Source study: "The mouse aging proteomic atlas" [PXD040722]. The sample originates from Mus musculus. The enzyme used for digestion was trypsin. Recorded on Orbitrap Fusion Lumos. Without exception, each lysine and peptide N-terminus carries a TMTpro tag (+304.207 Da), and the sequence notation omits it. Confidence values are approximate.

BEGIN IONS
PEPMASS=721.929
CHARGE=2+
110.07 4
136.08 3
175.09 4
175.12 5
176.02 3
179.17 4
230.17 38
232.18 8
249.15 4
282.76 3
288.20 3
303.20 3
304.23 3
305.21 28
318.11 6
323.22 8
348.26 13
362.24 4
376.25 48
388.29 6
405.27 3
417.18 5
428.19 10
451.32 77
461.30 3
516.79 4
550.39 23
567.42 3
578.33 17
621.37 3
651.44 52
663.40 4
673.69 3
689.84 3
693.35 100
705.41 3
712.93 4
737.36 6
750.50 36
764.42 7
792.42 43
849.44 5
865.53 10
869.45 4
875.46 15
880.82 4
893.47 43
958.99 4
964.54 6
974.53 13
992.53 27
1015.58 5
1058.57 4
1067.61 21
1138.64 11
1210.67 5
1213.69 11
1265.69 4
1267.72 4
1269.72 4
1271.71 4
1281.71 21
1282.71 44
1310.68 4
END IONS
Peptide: AW(+15.99)DVTVK
Probability correct: 0.90
Modifications: oxidation on W2 | Formula: C54[13C]14H109N11[15N]4O18 | Monoisotopic mass: 1441.8426 Da | Bond coverage: 6 of 6 | Source protein: Glycogen phosphorylase, muscle form (Pygm, Q9WUB3) | Location: 365-371 | Neutral mass: 1441.843 Da
Ion assignments: 451.32 y1 +K; 550.39 y2 +V; 651.44 y3 +T; 750.50 y4 +V; 865.53 y5 +D; 1067.61 y6 +W(+15.99); 376.25 b1 +A; 578.33 b2 +W(+15.99); 693.35 b3 +D; 792.42 b4 +V; 893.47 b5 +T; 992.53 b6 +V; 875.46 b5-H2O; 974.53 b6-H2O; 348.26 a1; 764.42 a4; 964.54 a6; 318.11 int(W(+15.99)D); 417.18 int(W(+15.99)DV); 305.21 intact tag